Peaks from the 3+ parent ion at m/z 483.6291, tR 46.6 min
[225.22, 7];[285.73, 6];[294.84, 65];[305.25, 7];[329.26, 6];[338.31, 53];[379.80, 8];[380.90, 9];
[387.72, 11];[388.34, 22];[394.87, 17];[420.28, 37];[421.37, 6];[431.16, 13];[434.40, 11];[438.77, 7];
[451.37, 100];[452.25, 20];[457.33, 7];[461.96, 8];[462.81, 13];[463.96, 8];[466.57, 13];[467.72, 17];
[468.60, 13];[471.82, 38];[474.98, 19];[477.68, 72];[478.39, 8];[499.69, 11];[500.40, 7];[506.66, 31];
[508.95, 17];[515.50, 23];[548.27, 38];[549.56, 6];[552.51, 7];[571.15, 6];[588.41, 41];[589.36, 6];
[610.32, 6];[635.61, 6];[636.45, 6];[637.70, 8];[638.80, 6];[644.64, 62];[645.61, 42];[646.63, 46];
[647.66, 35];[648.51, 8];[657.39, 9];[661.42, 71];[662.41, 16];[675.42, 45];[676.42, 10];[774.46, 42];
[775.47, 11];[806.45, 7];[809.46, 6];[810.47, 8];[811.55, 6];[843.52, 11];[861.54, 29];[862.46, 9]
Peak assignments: [(451.37, "y1"), (477.68, "precursor-H2O+++"), (661.42, "b3"), (294.84, "y2++"), (675.42, "y3"), (774.46, "b4"), (588.41, "y2"), (548.27, "b2"), (420.28, "b1"), (861.54, "b5"), (515.50, "y6++"), (452.25, "y1 isotope"), (394.87, "y4++"), (662.41, "b3 isotope"), (431.16, "b5++"), (775.47, "b4 isotope"), (387.72, "b4++"), (499.69, "b6++"), (434.40, "y1-NH3"), (843.52, "b5-H2O"), (676.42, "y3 isotope"), (657.39, "y3-H2O"), (862.46, "b5 isotope"), (589.36, "y2 isotope"), (421.37, "b1 isotope")]
Matches: {"[+304.2071]-DQLLSHK[+304.2071]": 0.99}
Modifications: a TMTpro tag on the N-terminus and a TMTpro tag on K7; Theoretical neutral mass: 1447.8644 Da; Measured neutral mass: 1447.865 Da

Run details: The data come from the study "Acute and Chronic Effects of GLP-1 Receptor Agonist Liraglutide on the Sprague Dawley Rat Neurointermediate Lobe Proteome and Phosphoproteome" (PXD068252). Organism(s): Rattus norvegicus. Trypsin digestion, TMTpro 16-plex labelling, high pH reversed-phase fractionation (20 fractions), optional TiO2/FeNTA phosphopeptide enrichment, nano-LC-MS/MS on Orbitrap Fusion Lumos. Experimental condition: material: neurointermediate lobe of pituitary; strain: Sprague Dawley; fraction: 10. Digestion of the proteins employed trypsin. Data were collected with CID fragmentation on Orbitrap Fusion Lumos. MS2 resolution: low (0.5 m/z tolerance).